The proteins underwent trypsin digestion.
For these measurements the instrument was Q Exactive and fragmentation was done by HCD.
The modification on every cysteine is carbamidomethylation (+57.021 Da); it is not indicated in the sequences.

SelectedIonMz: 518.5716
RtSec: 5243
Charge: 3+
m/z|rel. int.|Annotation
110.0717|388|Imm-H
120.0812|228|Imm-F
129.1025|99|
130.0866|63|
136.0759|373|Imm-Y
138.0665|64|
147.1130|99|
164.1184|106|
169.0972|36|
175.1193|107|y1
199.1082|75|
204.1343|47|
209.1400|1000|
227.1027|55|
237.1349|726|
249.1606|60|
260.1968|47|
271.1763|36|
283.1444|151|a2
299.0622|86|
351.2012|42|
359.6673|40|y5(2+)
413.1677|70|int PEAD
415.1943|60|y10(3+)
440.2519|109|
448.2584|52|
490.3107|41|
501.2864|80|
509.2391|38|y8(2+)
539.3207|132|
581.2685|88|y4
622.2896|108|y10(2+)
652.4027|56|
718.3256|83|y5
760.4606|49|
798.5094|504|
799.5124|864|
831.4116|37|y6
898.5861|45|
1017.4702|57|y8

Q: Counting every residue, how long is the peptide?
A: A total of 12 residues.

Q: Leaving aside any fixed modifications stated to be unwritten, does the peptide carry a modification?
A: No reportable modification.

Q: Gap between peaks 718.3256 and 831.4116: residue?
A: Measured gap 113.0860 versus residue mass 113.0841: a match to leucine or isoleucine (L/I).

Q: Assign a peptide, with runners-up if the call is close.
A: YFPEADIHYQDR
ID confidence: 99%
Next best: n/a